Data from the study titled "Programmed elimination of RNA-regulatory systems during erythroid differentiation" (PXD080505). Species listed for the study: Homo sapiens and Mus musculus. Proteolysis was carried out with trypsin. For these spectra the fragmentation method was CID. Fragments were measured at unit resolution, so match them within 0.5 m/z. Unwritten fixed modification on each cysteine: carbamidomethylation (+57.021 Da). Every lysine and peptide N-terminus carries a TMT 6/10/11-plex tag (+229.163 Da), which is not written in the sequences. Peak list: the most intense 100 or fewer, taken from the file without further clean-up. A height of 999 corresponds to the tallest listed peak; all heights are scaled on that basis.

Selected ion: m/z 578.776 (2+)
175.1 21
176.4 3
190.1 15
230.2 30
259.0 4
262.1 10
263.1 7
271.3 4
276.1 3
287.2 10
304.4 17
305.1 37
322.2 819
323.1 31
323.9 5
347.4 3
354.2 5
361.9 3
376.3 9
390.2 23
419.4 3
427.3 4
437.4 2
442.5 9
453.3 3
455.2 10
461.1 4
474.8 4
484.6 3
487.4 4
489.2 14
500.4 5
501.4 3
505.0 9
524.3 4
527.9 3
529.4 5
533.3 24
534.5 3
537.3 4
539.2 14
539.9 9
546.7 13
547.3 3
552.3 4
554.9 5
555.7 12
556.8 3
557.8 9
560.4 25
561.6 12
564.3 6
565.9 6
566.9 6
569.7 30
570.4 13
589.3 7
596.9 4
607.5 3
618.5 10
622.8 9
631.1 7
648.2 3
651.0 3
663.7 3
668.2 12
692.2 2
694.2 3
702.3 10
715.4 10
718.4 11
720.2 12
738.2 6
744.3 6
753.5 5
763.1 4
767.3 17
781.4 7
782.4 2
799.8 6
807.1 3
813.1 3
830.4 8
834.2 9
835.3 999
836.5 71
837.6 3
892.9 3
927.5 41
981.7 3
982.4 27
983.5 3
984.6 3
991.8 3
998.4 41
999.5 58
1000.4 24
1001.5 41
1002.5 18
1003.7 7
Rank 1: CVACDFR [high]
PTMs: only the fixed ones; Calculated monoisotopic mass: 1155.5368 Da; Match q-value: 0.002; Species: Mus musculus; Precursor neutral mass: 1155.537 Da
Labelled peaks: y1 175.1; y2 322.2; b1 390.2; b3 560.4; b5 835.3; b6 982.4; y2-NH3 305.1; precursor-H2O++ 569.7; b5 iso1 836.5; b6 iso1 983.5